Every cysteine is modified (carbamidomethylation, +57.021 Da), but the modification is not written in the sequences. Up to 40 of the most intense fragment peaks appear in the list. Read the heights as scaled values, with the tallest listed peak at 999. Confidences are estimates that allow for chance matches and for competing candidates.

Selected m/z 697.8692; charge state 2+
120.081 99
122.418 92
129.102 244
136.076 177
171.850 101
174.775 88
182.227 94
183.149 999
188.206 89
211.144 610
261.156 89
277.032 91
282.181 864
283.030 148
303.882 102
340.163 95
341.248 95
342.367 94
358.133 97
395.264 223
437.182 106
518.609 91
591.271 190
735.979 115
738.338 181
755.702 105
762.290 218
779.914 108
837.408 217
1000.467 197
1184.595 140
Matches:
  PLALYVFSQDNK, probability 99%
Mods: none; Chemical formula: C65H99N15O19; Mass error: -0.2 ppm; Matched intensity: 70%; Cleavages seen: 7 of 11; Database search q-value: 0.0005; From protein: Aldehyde dehydrogenase (aldh3a2b, A0A671W9Z7); Location: 361-372; Protein's organism: Sparus aurata; Order not shown by the fragments: P1-L2, S8-D10, N11-K12
Fragment matches:
120.081 99 Imm-F
122.418 92 n/a
129.102 244 y(1)-H2O
136.076 177 Imm-Y
171.850 101 n/a
174.775 88 n/a
182.227 94 n/a
183.149 999 a(2)
188.206 89 n/a
211.144 610 b(2)
261.156 89 y(2)
277.032 91 n/a
282.181 864 b(3)
283.030 148 n/a
303.882 102 n/a
340.163 95 n/a
341.248 95 n/a
342.367 94 n/a
358.133 97 int QDN
395.264 223 b(4)
437.182 106 n/a
518.609 91 n/a
591.271 190 y(5)
735.979 115 n/a
738.338 181 y(6)
755.702 105 n/a
762.290 218 n/a
779.914 108 n/a
837.408 217 y(7)
1000.467 197 y(8)
1184.595 140 y(10)

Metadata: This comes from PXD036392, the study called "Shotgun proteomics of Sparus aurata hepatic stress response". Biological source: Sparus aurata. Protein cleavage by trypsin. For these measurements the instrument was Q Exactive.